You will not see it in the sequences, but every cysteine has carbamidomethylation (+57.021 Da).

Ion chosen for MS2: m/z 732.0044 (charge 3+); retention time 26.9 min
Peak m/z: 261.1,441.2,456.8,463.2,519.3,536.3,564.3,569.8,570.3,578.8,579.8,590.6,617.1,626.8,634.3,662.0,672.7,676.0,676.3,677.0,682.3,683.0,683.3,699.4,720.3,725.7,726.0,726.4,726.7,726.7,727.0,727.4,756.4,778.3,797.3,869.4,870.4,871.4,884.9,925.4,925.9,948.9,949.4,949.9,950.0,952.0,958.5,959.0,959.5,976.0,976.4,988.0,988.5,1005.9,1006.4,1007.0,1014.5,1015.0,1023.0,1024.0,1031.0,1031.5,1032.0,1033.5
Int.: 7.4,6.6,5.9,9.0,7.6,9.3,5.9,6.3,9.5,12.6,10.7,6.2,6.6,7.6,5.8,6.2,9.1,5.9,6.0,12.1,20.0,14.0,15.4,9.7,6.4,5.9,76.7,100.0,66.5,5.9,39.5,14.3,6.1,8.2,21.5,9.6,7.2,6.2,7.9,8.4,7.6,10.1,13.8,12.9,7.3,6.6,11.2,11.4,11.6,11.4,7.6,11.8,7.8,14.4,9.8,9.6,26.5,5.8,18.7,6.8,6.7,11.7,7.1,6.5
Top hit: QDTIGRLQDEIQNM[+15.9949]KEEM
Match confidence: 95%
Also possible: nothing close
Elemental formula: C88H148N26O35S2
Intensity explained: 29%
Taxon: Homo sapiens
Measured neutral mass: 2192.991 Da
Specificity: one end was not made by the enzyme
Assigned peaks: 536.3 [y4], 797.3 [y6], 925.4 [y7], 463.2 [y7^2], 976.0 [y16^2], 1033.5 [y17^2], 456.8 [b8^2], 578.8 [b10^2], 699.4 [b12^2], 959.0 [b16^2], 1023.0 [b17^2], 261.1 [y2-H2O], 519.3 [y4-NH3], 441.2 [b4-NH3], 726.4 [prec-H2O^3]

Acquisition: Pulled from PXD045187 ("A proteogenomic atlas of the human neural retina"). The specimen is from Homo sapiens. Sample details: material: neural retina; clinical group: healthy (no visual impairment). For digestion, chymotrypsin was used. Instrument used: timsTOF Pro 2. Expect fragment mass errors of up to 0.5 m/z.